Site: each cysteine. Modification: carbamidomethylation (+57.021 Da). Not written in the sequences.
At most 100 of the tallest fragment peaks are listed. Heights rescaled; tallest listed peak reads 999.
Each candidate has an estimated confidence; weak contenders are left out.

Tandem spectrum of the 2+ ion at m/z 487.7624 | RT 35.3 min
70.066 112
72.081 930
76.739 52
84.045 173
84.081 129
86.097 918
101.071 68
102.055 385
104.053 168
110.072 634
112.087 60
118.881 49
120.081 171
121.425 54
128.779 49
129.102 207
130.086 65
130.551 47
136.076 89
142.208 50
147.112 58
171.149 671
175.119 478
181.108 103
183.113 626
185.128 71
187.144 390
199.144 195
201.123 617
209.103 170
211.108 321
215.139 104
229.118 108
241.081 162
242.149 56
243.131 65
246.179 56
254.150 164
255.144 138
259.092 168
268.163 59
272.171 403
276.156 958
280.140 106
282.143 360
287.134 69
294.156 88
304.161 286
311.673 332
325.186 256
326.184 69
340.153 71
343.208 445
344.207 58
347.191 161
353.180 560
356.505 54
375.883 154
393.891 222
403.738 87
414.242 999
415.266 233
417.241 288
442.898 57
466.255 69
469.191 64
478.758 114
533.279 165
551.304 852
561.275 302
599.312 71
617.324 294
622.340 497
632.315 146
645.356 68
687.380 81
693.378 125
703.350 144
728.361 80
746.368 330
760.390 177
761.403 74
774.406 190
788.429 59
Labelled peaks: P immonium (70.07) | a1 (84.05) | L/I immonium (86.10) | Q immonium (101.07) | H immonium (110.07) | R-NH3 immonium (112.09) | y1 (175.12) | int AH-CO (181.11) | int LA (185.13) | int AH (209.10) | int GLA (242.15) | a3 (254.15) | y2-NH3 (255.14) | y2 (272.17) | y5++ (276.16) | int AAH (280.14) | b3 (282.14) | y6++ (311.67) | a4 (325.19) | y3-NH3 (326.18) | y3 (343.21) | y7++ (347.19) | b4 (353.18) | y8++ (403.74) | y4 (414.24) | parent-H2O++ (478.76) | a6 (533.28) | y5 (551.30) | b6 (561.28) | y6 (622.34) | b7 (632.32) | y7 (693.38) | b8 (703.35)
Shortlist:
#1 [Gln->pyro-Glu]-QGLAAHAAPR (0.99)
Calculated monoisotopic mass: 973.5094 Da
Error: +0.9 ppm
Backbone bonds with an ion: 8 of 9
Taxon: Bacillus atrophaeus
Observed mass: 973.510 Da

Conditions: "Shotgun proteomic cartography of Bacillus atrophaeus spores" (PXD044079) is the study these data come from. Sample from Bacillus atrophaeus ATCC 9372. The sample: strain: ATCC 9372; material: spores; extract: SDS-PAGE single band, trypsin digest. The digesting enzyme was trypsin. Spectra from Q Exactive HF.